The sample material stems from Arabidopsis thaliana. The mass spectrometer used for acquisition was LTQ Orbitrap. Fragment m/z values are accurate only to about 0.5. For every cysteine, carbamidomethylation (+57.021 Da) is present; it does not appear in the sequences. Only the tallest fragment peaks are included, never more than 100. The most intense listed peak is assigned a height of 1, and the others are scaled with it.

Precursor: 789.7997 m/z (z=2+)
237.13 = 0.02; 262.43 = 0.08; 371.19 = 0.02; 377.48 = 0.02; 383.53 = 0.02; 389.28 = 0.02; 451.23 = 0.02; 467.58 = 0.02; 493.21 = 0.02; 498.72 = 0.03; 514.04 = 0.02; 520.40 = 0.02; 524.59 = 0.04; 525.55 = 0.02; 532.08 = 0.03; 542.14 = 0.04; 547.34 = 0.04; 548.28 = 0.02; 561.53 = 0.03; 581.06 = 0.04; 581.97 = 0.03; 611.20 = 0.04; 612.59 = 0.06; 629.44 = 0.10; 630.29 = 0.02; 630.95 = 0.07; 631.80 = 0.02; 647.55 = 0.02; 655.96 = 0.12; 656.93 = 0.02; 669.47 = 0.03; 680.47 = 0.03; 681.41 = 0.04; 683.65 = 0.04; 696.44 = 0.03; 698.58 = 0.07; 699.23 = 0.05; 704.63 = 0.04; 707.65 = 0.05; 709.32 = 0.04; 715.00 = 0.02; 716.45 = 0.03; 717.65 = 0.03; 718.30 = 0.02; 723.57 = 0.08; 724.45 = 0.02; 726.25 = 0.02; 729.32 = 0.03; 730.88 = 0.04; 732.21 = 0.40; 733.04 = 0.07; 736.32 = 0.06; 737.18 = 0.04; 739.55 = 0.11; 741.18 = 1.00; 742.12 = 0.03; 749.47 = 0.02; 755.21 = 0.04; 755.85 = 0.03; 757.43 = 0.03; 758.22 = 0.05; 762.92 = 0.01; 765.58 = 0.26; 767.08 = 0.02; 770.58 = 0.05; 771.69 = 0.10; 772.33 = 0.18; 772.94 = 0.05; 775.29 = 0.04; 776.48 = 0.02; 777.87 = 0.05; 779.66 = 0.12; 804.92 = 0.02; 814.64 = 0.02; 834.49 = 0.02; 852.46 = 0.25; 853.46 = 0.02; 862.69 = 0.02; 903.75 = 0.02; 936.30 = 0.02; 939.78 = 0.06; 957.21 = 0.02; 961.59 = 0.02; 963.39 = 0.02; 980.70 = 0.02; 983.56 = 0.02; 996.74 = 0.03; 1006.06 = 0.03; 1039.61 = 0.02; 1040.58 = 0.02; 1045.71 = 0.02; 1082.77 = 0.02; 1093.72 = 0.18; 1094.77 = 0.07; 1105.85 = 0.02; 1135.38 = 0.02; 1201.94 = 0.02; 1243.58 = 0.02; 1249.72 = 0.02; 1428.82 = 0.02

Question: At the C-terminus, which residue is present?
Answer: Arginine, R.

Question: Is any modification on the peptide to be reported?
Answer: Yes, this peptide carries phosphorylation on S4 and oxidation on M12.

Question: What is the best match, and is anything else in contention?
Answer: GNFS(ph)PGSSPSGM(ox)DSR [near certain]

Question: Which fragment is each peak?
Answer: 262.43 -> y_2, 377.48 -> y_3, 524.59 -> y_4, 765.58 -> y_7, 852.46 -> y_8, 996.74 -> y_10, 1093.72 -> y_11, 629.44 -> b_7-H3PO4, 709.32 -> b_7-H2O, 716.45 -> b_8-H3PO4, 741.18 -> precursor-H3PO4++, 525.55 -> y_4 iso1, 630.29 -> b_7-H3PO4 iso1, 853.46 -> y_8 iso1, 1094.77 -> y_11 iso1

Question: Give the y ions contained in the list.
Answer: y2, y3, y4, y7, y8, y10 and y11.

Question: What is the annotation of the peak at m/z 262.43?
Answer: The m/z 262.43 peak is y_2, meaning the last 2 residues (SR), charge 1+.

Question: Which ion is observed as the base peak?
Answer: For m/z 741.18, the assignment is precursor-H3PO4++: the whole peptide after loss of phosphoric acid.